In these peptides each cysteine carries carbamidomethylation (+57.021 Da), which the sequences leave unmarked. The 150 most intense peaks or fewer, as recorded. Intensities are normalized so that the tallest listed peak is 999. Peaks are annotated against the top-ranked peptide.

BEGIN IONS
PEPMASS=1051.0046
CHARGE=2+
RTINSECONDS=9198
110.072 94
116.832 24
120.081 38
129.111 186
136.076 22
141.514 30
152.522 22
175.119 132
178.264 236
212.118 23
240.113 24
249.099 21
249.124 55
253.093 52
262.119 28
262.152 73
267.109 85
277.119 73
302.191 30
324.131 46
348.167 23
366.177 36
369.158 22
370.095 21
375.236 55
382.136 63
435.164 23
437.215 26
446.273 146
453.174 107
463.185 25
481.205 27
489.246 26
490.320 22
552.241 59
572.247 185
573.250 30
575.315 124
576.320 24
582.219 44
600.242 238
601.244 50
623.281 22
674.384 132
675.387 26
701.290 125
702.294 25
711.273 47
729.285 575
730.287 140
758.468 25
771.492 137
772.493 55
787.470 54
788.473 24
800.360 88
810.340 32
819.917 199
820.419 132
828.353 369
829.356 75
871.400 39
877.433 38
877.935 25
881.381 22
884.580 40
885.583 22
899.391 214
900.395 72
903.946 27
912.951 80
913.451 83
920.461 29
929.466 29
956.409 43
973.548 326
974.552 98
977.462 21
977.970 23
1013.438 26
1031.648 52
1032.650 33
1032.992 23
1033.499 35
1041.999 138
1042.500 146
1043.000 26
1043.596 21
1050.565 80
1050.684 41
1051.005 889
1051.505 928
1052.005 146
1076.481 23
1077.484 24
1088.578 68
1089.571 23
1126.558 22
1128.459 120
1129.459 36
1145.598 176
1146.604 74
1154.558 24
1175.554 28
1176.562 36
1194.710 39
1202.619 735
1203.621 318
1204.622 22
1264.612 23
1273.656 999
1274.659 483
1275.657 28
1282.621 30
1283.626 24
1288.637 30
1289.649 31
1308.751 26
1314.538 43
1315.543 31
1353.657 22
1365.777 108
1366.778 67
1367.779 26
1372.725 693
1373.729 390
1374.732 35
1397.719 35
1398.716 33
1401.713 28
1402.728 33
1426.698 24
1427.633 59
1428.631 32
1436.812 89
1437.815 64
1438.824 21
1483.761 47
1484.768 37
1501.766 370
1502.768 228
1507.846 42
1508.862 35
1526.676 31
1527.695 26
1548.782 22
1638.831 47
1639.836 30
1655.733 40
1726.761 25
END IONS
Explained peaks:
ion	m/z
y1 +R	175.12
y2 +S	262.15
y3 +I	375.24
y4 +A	446.27
y5 +E	575.32
y6 +V	674.38
y7 +I	787.47
y8 +W	973.55
y9 +D	1088.58
y10 +G	1145.60
y11 +G	1202.62
y12 +A	1273.66
y13 +V	1372.73
y14 +E	1501.77
y15 +H	1638.83
y15 2+	819.92
y16 2+ +D	877.43
y17 2+ +A	912.95
y18 2+ +E	977.46
b2 +FE	277.12
b4 +AD	463.19
b5 +H	600.24
b6 +E	729.29
b7 +V	828.35
b8 +A	899.39
b9 +G	956.41
b10 +G	1013.44
b11 +D	1128.46
b12 +W	1314.54
b13 +I	1427.63
b15 +VE	1655.73
b16 +A	1726.76
y14-H2O	1483.76
y17-H2O 2+	903.95
b6-H2O	711.27
b7-H2O	810.34
b8-H2O	881.38
a2	249.12
a5	572.25
a6	701.29
a7	800.36
a8	871.40
precursor-H2O 2+	1042.00
precursor 2+	1051.01
internal HE-H2O	249.10
internal DH	253.09
internal HE	267.11
internal ADH	324.13
internal HEV-H2O	348.17
internal HEV	366.18
internal DHE	382.14
internal HEVA	437.22
internal EADH	453.17
internal DHEV	481.21
immonium H	110.07
immonium F	120.08
a5 M+1	573.25
y5 M+1	576.32
b5 M+1	601.24
y6 M+1	675.39
a6 M+1	702.29
b6 M+1	730.29
y7 M+1	788.47
y15 2+ M+1	820.42
b7 M+1	829.36
y16 2+ M+1	877.94
b8 M+1	900.40
y17 2+ M+1	913.45
y8 M+1	974.55
y18 2+ M+1	977.97
precursor-H2O 2+ M+1	1042.50
precursor-H2O 2+ M+2	1043.00
precursor 2+ M+1	1051.51
precursor 2+ M+2	1052.01
b11 M+1	1129.46
y10 M+1	1146.60
y11 M+1	1203.62
y11 M+2	1204.62
y12 M+1	1274.66
y12 M+2	1275.66
b12 M+1	1315.54
y13 M+1	1373.73
y13 M+2	1374.73
b13 M+1	1428.63
y14-H2O M+1	1484.77
y14 M+1	1502.77
y15 M+1	1639.84
Candidate: FEADHEVAGGDWIVEAISR, 0.99
Calculated monoisotopic mass: 2099.9912 Da
Share of listed intensity explained: 83%
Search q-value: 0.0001
Organism: Rhizobium etli
Residues the ladder does not order: none

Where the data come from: The biological material was derived from Rhizobium etli CFN 42. The sample: strain: CFN42; material: free-living cells; setting: free-living culture; time: 6 h growth; medium: minimal medium with ammonium chloride and succinate. Protease used: trypsin. Spectra from LTQ, fragmentation method HCD.